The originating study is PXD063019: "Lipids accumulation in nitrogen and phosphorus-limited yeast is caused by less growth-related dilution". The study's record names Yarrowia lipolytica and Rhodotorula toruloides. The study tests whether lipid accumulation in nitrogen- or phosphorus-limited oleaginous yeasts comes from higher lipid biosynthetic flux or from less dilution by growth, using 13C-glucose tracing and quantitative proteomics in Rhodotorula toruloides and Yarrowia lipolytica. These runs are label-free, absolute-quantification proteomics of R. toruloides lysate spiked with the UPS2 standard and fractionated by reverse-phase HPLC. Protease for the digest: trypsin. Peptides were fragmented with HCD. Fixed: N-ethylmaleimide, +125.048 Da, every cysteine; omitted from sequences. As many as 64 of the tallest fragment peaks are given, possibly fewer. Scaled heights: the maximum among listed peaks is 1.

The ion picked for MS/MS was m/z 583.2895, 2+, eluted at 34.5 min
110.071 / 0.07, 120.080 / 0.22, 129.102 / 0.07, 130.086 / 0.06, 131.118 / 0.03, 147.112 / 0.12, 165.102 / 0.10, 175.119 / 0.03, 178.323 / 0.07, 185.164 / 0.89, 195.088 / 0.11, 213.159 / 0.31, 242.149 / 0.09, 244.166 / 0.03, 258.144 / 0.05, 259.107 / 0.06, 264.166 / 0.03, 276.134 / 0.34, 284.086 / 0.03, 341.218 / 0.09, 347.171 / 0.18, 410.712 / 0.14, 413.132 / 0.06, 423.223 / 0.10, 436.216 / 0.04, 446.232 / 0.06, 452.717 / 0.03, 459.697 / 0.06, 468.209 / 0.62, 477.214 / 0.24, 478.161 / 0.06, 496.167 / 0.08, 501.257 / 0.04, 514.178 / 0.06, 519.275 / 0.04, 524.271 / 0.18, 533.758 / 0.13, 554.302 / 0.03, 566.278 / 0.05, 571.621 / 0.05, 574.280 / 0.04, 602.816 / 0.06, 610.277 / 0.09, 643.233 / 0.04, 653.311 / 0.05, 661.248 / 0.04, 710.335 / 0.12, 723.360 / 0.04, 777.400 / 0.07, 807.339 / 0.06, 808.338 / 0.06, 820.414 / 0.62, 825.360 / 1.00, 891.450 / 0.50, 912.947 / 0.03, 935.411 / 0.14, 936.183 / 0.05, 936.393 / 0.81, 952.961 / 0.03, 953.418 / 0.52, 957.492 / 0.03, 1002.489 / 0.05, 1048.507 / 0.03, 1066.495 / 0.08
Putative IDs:
* VLQDGETFEK	secure
Modified residues: none | Theoretical neutral mass: 1164.5663 Da | Matched intensity: 62% | Cleavages seen: 8 of 9 | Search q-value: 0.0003
Interpreted peaks: {"immonium F": 120.080, "y(1)-18": 129.102, "y(1)-17": 130.086, "y(1)": 147.112, "a(2)": 185.164, "b(2)": 213.159, "internal-LQ": 242.149, "y(2)-18": 258.144, "b(3)": 341.218, "y(3)": 423.223, "y(8)-18(2+)": 468.209, "y(8)(2+)": 477.214, "y(4)": 524.271, "y(9)(2+)": 533.758, "precursor-18(2+)": 574.280, "y(5)": 653.311, "y(6)": 710.335, "y(7)-17": 808.338, "y(7)": 825.360, "y(8)-18": 935.411, "y(8)-17": 936.393, "y(8)": 953.418, "y(9)": 1066.495}